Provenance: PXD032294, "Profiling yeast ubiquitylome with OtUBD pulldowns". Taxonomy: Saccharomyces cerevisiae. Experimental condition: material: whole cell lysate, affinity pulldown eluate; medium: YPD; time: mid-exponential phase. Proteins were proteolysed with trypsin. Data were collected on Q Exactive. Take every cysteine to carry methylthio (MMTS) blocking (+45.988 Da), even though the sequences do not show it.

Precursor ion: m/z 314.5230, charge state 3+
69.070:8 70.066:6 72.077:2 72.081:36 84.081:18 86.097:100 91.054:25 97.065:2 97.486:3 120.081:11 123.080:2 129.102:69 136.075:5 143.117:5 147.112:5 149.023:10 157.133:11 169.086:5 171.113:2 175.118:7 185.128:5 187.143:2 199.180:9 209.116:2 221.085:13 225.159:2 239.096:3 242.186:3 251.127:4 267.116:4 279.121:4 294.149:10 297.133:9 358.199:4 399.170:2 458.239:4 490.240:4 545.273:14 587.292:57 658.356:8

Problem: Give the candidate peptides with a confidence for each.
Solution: ILKPWER
Assignment confidence: probable

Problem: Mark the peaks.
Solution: imm(P) (70.066), imm(K-17) (84.081), imm(L/I) (86.097), y1 (175.118), a2 (199.180), LK internal (242.186), y4^2 (294.149), y5^2 (358.199), y3 (490.240), y4 (587.292)

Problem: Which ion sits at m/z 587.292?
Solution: m/z: 587.292 | Ion: y4 | Description: the last 4 residues (PWER), charge 1+

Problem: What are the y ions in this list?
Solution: y1, y3, y4 and y5.